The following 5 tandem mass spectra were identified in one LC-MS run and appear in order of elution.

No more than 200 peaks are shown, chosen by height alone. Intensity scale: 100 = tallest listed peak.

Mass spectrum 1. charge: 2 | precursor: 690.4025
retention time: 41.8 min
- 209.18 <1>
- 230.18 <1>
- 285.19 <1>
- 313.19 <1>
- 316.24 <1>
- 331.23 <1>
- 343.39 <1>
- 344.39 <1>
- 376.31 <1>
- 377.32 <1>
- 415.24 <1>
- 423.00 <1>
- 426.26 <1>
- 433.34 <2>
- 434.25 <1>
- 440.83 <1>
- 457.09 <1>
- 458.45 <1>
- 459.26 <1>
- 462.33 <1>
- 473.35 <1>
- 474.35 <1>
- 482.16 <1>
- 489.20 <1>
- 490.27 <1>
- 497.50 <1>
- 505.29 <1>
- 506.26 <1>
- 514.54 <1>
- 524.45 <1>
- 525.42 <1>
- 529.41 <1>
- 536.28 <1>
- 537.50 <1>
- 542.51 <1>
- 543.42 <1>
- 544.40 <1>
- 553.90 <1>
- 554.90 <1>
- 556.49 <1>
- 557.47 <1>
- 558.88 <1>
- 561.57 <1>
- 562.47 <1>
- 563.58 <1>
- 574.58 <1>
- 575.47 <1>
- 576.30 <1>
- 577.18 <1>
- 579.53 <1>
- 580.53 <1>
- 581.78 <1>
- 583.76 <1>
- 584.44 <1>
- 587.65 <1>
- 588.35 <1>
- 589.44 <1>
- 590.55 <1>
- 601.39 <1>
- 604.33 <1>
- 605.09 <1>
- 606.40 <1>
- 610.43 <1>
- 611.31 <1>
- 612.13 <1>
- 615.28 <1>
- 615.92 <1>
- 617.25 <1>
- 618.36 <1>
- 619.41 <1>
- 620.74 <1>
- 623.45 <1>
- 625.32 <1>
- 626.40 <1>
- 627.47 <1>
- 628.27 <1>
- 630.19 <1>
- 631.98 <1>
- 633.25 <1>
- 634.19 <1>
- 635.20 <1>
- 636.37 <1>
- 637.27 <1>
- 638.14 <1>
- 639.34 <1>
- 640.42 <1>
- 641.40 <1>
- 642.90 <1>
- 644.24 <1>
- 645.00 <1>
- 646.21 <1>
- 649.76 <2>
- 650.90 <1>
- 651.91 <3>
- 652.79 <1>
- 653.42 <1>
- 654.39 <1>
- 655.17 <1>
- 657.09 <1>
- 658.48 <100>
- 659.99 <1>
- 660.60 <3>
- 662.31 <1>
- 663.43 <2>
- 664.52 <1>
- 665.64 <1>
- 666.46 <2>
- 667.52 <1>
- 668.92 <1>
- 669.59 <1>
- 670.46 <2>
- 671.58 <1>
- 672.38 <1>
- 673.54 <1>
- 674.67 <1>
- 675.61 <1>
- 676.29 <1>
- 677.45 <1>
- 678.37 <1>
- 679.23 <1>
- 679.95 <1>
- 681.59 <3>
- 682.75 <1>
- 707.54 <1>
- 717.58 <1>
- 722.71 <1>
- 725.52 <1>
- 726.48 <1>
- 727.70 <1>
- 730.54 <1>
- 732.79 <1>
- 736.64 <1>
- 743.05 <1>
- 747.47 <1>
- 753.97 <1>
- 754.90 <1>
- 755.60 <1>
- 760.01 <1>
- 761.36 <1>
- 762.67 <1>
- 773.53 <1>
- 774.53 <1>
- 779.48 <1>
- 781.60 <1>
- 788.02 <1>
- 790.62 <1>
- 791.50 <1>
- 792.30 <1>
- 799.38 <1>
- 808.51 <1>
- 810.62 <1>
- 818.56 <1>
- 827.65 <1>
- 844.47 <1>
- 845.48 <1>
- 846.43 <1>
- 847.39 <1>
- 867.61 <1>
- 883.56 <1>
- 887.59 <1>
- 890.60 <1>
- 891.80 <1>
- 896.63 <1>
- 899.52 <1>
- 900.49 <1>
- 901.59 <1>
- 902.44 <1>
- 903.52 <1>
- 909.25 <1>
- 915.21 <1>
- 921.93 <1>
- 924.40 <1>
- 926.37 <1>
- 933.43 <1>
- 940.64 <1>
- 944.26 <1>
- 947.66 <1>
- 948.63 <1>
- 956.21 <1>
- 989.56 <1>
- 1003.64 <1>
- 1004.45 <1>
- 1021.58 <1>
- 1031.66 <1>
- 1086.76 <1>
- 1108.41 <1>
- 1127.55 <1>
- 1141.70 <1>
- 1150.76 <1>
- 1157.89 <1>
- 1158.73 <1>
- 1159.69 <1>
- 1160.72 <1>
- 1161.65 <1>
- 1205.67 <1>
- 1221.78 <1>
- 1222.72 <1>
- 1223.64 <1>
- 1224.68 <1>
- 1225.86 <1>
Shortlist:
#1 [TMT6plex]-M[Oxidation]LVQTEGK[TMT6plex] (prob. 90%)
Modified residues: a TMT 6/10/11-plex tag on the N-terminus, oxidation on M1 and a TMT 6/10/11-plex tag on K8
Cleavages seen: 0 of 7
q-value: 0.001
Residues whose order the peaks leave open: M1-K8
Fragment assignments: 681.59 p-H2O++

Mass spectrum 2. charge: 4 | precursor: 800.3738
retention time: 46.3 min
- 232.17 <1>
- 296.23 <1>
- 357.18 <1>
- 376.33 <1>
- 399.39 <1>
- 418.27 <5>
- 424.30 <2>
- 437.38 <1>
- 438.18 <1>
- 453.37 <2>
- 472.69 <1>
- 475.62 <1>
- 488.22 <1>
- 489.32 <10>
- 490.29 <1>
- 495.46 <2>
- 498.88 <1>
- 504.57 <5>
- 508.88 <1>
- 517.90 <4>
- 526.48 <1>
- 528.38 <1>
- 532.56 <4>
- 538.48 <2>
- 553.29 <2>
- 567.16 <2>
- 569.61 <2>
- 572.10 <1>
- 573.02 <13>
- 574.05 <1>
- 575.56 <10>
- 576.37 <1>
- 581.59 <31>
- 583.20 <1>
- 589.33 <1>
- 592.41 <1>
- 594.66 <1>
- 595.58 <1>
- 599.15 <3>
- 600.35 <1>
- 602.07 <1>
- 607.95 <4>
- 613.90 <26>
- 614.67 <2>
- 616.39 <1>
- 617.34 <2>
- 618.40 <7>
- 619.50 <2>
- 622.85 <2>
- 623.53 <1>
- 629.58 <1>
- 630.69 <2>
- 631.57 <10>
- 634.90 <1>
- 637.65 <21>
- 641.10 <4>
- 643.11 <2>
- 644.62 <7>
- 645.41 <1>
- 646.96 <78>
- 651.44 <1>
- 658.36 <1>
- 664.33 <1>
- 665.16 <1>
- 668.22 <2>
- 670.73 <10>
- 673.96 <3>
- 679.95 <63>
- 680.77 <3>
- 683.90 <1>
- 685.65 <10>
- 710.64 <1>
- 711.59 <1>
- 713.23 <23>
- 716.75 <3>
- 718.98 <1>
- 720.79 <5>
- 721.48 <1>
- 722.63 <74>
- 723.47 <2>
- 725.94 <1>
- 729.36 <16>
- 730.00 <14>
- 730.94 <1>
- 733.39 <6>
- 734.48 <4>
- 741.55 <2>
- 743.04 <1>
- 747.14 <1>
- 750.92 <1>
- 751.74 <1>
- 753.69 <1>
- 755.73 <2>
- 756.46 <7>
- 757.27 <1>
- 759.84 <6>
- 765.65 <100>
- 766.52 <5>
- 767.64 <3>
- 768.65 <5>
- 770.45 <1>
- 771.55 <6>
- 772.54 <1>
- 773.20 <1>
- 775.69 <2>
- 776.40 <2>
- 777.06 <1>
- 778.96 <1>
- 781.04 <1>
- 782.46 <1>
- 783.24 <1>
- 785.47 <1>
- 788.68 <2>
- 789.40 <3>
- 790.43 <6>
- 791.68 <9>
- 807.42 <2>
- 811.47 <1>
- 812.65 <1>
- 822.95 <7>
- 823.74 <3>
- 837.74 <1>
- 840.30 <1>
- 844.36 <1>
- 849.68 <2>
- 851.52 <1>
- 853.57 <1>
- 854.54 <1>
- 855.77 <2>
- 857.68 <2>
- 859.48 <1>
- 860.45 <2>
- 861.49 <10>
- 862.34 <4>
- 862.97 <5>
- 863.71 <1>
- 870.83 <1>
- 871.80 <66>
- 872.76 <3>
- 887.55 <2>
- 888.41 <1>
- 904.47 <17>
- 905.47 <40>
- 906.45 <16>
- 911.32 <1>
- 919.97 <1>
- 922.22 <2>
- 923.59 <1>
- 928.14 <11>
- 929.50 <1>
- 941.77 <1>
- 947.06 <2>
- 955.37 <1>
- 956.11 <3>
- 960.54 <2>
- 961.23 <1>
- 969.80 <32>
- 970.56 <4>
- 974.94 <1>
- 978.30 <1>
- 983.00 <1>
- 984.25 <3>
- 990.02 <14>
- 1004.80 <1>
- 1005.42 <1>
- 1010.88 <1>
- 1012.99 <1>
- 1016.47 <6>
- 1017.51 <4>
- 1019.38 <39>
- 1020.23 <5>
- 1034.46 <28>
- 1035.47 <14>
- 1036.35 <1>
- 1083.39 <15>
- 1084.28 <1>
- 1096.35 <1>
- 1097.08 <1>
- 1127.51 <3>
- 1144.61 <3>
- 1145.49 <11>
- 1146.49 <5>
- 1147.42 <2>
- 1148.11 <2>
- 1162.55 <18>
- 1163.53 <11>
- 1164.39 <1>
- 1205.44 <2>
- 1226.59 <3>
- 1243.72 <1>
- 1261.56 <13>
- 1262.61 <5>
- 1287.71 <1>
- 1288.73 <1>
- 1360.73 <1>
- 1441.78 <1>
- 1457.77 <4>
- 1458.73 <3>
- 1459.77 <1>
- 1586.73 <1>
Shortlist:
#1 [TMT6plex]-FPDREENAVHSTEPVVQEN[Deamidated]GDEAGEGR (prob. 85%)
Modified residues: a TMT 6/10/11-plex tag on the N-terminus and deamidation on N19
Cleavages seen: 14 of 26
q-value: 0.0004
Residues whose order the peaks leave open: F1-H10, T12-E13, G24-E25, G26-R27
Fragment assignments: 418.27 y4 | 489.32 y5 | 490.29 y5 isotope | 581.59 b13+++ | 613.90 b14+++ | 618.40 y6 | 619.50 y6 isotope | 631.57 y12++ | 646.96 b15+++ | 679.95 b16+++ | 713.23 b10++ | 722.63 b17+++ | 729.36 y14++ | 733.39 y7 | 756.46 b11++ | 765.65 b18+++ | 790.43 y8 | 861.49 b21+++ | 871.80 b13++ | 904.47 b22+++ | 905.47 y9 | 906.45 y9 isotope | 928.14 b23+++ | 969.80 b15++ | 990.02 b25+++ | 1016.47 y10-H2O | 1019.38 b16++ | 1034.46 y10 | 1035.47 y10 isotope | 1083.39 b17++ | 1144.61 y11-H2O | 1145.49 y11-NH3 | 1146.49 y11-NH3 isotope | 1162.55 y11 | 1163.53 y11 isotope | 1261.56 y12 | 1262.61 y12 isotope | 1457.77 y14 | 1458.73 y14 isotope

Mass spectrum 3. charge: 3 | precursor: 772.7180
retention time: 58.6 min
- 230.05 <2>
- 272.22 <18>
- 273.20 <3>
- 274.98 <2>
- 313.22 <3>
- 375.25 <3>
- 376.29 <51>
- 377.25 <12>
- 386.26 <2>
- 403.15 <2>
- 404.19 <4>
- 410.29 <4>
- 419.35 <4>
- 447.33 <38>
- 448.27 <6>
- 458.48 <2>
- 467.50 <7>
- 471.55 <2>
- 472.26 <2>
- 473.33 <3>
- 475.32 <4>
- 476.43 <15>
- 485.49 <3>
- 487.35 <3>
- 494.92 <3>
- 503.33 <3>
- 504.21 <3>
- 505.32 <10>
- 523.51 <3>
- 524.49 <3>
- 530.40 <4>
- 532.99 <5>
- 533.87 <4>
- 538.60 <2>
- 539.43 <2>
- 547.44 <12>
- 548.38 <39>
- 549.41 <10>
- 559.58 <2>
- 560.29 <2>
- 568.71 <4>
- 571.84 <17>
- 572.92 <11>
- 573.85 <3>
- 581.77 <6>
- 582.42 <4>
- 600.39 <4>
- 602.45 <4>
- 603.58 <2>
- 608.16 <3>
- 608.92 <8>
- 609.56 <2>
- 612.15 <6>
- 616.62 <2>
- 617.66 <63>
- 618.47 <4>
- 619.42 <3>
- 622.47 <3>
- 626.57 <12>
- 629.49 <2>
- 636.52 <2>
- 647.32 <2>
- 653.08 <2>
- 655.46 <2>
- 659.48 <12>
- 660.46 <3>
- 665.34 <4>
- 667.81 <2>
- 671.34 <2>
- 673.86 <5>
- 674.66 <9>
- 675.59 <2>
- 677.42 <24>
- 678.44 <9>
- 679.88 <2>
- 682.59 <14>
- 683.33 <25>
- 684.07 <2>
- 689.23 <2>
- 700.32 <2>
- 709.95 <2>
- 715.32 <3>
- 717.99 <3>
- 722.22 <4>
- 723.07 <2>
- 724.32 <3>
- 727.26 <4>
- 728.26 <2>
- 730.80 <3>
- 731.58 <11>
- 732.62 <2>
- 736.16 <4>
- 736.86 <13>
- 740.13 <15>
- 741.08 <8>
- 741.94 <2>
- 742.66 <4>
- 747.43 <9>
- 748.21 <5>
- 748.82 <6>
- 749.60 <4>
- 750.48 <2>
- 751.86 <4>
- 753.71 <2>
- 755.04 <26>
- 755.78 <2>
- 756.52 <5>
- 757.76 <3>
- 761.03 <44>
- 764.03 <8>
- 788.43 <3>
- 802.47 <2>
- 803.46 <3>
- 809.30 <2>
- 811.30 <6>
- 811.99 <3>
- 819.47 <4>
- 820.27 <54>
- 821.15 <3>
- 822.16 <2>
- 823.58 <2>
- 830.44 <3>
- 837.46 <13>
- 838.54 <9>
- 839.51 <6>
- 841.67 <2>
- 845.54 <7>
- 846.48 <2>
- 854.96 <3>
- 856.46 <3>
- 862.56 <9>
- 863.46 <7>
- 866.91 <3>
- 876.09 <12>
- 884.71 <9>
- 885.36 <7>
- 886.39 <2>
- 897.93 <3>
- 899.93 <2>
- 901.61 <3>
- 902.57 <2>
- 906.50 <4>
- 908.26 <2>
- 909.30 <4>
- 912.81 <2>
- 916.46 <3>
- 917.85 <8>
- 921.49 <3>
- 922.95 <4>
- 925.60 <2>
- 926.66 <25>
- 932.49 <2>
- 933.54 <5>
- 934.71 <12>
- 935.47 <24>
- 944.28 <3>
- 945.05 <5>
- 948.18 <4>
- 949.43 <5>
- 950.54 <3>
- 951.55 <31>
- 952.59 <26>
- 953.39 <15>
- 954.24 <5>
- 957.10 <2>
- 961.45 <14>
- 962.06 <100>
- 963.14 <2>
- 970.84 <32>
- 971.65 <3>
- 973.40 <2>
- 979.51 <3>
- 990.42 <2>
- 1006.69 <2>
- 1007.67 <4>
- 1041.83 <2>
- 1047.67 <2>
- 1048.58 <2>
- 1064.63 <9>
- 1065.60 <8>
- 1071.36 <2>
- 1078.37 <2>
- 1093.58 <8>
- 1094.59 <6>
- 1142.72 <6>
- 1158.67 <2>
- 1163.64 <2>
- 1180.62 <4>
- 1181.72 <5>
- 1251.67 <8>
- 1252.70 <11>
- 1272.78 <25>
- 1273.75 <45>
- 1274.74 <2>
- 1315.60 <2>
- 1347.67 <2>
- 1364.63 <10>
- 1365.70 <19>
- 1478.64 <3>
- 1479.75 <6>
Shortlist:
#1 [TMT6plex]-FQNENSGSSALNC[Carbamidomethyl]ETAK[TMT6plex] selected as M+1 (prob. 98%)
Modified residues: a TMT 6/10/11-plex tag on the N-terminus, carbamidomethylation on C13 and a TMT 6/10/11-plex tag on K17
Cleavages seen: 12 of 16
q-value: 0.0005
Residues whose order the peaks leave open: F1-Q2, N3-N5, G7-S8
Fragment assignments: 376.29 y1 | 447.33 y2 | 448.27 y2 isotope | 476.43 y6++ | 487.35 b2-H2O | 505.32 b2 | 530.40 y3-H2O | 547.44 b8++ | 548.38 y3 | 549.41 y3 isotope | 626.57 b10++ | 659.48 y4-H2O | 677.42 y4 | 678.44 y4 isotope | 683.33 b11++ | 740.13 b12++ | 819.47 y5-H2O | 820.27 b13++ | 837.46 y5 | 838.54 y5 isotope | 862.56 b5 | 884.71 b14++ | 949.43 b6 | 950.54 b6 isotope | 951.55 y6 | 970.84 b16++ | 1064.63 y7 | 1093.58 b8 | 1094.59 b8 isotope | 1180.62 b9 | 1251.67 b10 | 1364.63 b11 | 1478.64 b12

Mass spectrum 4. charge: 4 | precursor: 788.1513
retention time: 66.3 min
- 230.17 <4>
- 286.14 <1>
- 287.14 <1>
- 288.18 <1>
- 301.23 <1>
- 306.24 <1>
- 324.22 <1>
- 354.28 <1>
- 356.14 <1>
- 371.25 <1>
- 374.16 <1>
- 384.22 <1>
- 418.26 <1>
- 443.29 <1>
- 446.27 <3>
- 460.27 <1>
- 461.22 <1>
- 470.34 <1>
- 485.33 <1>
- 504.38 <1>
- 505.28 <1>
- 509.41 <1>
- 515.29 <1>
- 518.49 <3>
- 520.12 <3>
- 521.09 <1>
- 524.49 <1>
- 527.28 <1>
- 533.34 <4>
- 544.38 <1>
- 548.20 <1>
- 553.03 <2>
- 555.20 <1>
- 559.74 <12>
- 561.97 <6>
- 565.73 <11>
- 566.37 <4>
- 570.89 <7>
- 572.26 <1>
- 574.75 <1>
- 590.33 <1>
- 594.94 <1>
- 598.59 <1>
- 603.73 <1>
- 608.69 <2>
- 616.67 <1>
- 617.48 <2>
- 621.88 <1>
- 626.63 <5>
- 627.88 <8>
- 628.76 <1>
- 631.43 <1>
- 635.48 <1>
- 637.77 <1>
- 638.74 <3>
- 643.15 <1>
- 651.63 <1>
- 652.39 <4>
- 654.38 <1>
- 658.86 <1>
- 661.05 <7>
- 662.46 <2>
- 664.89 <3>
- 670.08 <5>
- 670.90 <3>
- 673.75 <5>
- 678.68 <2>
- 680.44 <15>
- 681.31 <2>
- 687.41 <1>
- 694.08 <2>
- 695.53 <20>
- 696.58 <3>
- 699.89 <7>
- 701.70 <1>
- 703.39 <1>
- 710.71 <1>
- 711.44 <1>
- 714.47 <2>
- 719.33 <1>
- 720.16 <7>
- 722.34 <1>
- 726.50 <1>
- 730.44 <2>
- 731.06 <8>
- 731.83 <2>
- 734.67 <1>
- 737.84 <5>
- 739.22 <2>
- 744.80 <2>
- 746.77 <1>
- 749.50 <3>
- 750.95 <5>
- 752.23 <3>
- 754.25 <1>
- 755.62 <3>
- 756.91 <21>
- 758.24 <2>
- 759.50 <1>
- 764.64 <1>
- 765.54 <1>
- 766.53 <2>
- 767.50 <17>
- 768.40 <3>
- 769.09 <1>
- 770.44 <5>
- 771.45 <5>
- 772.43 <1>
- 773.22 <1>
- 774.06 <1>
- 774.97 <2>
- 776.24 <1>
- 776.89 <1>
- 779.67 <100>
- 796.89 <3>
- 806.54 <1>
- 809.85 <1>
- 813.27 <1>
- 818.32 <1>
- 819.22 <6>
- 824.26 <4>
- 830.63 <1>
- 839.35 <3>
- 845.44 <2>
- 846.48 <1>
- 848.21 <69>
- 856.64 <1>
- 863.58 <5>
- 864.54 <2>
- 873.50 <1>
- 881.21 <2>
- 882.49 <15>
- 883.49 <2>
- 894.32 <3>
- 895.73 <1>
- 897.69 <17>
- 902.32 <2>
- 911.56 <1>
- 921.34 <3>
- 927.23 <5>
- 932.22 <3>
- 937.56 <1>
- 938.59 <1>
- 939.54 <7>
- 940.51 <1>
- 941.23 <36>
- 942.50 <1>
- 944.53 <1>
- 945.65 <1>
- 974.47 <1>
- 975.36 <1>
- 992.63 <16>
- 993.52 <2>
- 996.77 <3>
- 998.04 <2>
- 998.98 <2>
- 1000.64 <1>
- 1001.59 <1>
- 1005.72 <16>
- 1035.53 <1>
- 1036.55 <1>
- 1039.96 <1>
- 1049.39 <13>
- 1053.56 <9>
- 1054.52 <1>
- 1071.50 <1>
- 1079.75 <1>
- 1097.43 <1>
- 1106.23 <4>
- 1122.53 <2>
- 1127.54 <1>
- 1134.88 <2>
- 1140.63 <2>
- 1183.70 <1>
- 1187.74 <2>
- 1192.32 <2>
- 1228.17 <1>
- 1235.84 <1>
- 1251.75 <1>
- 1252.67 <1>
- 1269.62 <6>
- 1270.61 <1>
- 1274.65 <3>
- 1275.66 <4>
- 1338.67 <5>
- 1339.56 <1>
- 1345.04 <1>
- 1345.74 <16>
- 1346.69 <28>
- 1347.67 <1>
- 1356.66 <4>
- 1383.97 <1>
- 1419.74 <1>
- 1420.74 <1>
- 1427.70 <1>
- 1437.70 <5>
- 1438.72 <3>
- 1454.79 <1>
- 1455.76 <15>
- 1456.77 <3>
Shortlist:
#1 [TMT6plex]-SESFSN[Deamidated]GNSESVHPALQRPAEPQVPVR (prob. 95%)
Modified residues: a TMT 6/10/11-plex tag on the N-terminus and deamidation on N6
Cleavages seen: 15 of 26
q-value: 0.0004
Residues whose order the peaks leave open: S1-E2, A15-R18, P19-E21, P22-R27
Fragment assignments: 446.27 b2 | 533.34 b3 | 565.73 y15+++ | 662.46 b4-H2O | 680.44 b4 | 681.31 b4 isotope | 695.53 y6 | 696.58 y6 isotope | 731.06 y13++ | 749.50 b5-H2O | 756.91 y21+++ | 767.50 b5 | 768.40 b5 isotope | 779.67 y14++ | 845.44 b14++ | 848.21 y15++ | 882.49 b6 | 883.49 b6 isotope | 897.69 y16++ | 939.54 b7 | 940.51 b7 isotope | 941.23 y17++ | 992.63 y9 | 993.52 y9 isotope | 1005.72 y18++ | 1049.39 y19++ | 1053.56 b8 | 1054.52 b8 isotope | 1106.23 y20++ | 1140.63 b9 | 1269.62 b10 | 1270.61 b10 isotope | 1338.67 b11-H2O | 1339.56 b11-H2O isotope | 1356.66 b11 | 1437.70 b12-H2O | 1455.76 b12 | 1456.77 b12 isotope

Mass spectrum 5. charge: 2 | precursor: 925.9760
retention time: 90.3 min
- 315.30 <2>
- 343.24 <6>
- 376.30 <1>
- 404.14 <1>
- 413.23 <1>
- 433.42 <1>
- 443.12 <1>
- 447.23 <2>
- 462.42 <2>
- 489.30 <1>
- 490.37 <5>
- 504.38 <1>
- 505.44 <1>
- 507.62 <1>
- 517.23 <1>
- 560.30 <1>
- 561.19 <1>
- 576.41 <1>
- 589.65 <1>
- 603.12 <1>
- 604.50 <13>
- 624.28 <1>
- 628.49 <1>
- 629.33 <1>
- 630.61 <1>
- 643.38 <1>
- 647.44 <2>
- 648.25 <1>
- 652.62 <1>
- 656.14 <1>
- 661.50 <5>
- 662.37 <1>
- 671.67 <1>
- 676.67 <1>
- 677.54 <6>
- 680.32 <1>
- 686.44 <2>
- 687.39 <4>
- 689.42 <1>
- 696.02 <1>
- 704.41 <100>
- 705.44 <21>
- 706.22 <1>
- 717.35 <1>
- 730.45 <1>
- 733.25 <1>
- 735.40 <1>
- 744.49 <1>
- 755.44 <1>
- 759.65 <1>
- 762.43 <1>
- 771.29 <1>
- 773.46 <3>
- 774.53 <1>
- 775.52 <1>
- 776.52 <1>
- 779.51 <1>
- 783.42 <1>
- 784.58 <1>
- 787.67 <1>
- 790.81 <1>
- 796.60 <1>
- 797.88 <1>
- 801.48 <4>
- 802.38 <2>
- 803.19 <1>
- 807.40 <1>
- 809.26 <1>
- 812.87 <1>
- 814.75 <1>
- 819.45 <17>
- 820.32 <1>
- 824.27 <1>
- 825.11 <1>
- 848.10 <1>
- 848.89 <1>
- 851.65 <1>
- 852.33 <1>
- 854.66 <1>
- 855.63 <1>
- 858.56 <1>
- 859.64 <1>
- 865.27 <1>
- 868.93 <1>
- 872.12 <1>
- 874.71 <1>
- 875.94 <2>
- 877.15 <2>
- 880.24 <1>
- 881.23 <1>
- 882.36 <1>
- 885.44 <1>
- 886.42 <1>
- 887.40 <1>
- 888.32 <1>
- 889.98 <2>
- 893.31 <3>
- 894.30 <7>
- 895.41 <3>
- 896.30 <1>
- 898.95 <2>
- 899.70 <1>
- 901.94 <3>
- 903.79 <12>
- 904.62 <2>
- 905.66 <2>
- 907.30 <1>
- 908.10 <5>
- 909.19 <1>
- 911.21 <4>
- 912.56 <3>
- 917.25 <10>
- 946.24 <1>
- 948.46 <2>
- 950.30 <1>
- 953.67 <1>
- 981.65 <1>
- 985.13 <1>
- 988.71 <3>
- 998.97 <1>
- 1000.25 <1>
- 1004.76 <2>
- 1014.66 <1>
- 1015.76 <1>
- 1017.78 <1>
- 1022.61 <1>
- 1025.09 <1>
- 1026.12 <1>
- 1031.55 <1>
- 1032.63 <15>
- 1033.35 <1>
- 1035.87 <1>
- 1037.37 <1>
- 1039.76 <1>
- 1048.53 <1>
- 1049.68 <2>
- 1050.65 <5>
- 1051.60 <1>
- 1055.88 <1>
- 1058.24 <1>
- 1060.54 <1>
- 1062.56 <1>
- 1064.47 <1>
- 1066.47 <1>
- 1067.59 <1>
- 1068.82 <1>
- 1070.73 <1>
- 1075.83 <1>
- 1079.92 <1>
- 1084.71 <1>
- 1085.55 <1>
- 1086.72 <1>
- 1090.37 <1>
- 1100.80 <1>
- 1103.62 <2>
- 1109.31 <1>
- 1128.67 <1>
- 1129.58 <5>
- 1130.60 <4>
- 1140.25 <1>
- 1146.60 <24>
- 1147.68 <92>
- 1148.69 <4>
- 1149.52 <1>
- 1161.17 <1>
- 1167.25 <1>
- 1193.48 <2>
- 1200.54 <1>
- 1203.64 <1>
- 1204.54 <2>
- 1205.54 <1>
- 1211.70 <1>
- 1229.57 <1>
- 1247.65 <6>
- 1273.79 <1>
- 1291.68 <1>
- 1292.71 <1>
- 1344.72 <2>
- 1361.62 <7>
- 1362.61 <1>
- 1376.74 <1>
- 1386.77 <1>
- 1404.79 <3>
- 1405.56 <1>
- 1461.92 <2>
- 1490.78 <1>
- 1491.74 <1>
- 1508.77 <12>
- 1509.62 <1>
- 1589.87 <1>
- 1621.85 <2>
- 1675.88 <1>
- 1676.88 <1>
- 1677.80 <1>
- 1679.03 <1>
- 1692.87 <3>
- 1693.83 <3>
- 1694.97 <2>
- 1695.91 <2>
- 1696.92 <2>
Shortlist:
#1 [TMT6plex]-LFNTPTEN[Deamidated]GSLGQSR (prob. 99%)
Modified residues: a TMT 6/10/11-plex tag on the N-terminus and deamidation on N8
Cleavages seen: 10 of 14
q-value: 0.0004
Residues whose order the peaks leave open: S10-L11, G12-R15
Fragment assignments: 343.24 b1 | 490.37 b2 | 604.50 b3 | 677.54 a4 | 686.44 y7-H2O | 704.41 y7 | 705.44 b4 | 801.48 y8-H2O | 802.38 y8-H2O isotope | 819.45 y8 | 820.32 y8 isotope | 903.79 b6 | 904.62 b6 isotope | 917.25 p-H2O++ | 1032.63 b7 | 1049.68 y10 | 1146.60 y11 | 1147.68 b8 | 1148.69 b8 isotope | 1204.54 b9 | 1205.54 b9 isotope | 1247.65 y12 | 1361.62 y13 | 1362.61 y13 isotope | 1404.79 b11 | 1508.77 y14 | 1509.62 y14 isotope

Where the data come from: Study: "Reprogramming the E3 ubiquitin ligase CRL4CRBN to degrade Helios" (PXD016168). The sample was prepared from Homo sapiens. Experimental condition: run type: fraction series; strain: Jurkat; material: cells; health: T-cell acute lymphoblastic leukemia cell line; time: 4 hours; tmt channels: vehicle (DMSO) x3, ALV1 1 µM, ALV2 1 µM; fraction: 21. The proteins underwent trypsin digestion. Fragmentation by CID; spectra measured on Orbitrap Fusion Lumos. Fragment tolerance: 0.5 m/z.